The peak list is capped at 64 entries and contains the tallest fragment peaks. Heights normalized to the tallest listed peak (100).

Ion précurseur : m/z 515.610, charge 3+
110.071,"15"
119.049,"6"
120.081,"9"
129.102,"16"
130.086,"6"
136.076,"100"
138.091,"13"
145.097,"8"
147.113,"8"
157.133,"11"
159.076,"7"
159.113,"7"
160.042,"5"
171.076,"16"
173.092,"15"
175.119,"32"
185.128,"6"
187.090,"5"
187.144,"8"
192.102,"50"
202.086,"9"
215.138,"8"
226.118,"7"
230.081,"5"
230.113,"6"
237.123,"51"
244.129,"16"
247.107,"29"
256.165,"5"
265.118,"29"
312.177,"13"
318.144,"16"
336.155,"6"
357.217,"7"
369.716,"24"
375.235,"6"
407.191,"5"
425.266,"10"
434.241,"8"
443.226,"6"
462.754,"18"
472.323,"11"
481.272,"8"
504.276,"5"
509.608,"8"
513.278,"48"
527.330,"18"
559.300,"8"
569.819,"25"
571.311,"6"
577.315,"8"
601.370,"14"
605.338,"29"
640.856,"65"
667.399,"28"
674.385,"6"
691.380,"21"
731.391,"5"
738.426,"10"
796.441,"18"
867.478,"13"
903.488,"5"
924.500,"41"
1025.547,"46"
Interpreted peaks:
175.119,y1 +R
312.177,y2 +H
425.266,y3 +I
667.399,y5 +GK[Carbamidomethyl]
796.441,y6 +E
867.478,y7 +A
434.241,y7(2+)
924.500,y8 +G
462.754,y8(2+)
1025.547,y9 +T
513.278,y9(2+)
569.819,y10(2+) +I
605.338,y11(2+) +A
640.856,y12(2+) +A
691.380,y13(2+) +T
265.118,b2 +YT
336.155,b3 +A
407.191,b4 +A
504.276,y9-H2O(2+)
247.107,b2-H2O
318.144,b3-H2O
237.123,a2
509.608,p-H2O(3+)
145.097,TA-CO internal
157.133,AI-CO internal
159.076,TG internal
173.092,TA internal
185.128,AI internal
187.144,IT-CO internal
215.138,IT internal
226.118,TAA-H2O internal
230.113,TGA internal
244.129,TAA internal
256.165,AAI internal
443.226,AEGK[Carbamidomethyl] internal
110.071,immonium H
136.076,immonium Y
Rank 1: YTAAITGAEGK[Carbamidomethyl]IHR
Confidence: likely

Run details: Conditions of this sample: method: data-dependent acquisition. Digested with trypsin. Acquired with HCD fragmentation.